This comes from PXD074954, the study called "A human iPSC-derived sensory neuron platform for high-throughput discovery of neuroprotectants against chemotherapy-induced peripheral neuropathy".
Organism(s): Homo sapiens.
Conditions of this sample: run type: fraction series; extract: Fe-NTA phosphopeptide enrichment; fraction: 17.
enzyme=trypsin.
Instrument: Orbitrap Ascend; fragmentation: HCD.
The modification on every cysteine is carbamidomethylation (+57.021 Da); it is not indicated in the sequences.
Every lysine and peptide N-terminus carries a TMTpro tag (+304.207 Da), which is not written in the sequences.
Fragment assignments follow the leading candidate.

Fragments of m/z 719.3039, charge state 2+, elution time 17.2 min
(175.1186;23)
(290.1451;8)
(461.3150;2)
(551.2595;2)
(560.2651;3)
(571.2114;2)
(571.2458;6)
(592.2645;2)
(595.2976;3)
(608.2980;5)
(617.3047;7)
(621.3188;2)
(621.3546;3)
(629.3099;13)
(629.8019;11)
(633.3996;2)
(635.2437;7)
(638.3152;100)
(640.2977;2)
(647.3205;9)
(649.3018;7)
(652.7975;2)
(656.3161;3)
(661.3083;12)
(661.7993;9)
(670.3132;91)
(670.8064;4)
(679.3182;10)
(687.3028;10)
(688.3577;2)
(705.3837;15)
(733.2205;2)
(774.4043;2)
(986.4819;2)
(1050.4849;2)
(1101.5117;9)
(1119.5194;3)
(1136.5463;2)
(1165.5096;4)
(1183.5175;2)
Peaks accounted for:
m/z 175.1186: y1 +R
m/z 290.1451: y2 +D
m/z 733.2205: y5 +S(ph)M(ox)E
m/z 461.3150: b1 +R
m/z 705.3837: b3 +ED
m/z 635.2437: y5-98
m/z 688.3577: b3-17
m/z 774.4043: b4-98
m/z 1050.4849: b6-98
m/z 1165.5096: b7-98
m/z 670.3132: parent-98^2+
m/z 687.3028: parent-64^2+
Putative peptide: REDS(ph)M(ox)EDR
Confidence: near certain
Calculated monoisotopic mass: 1436.5928 Da; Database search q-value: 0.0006; Precursor neutral mass: 1436.593 Da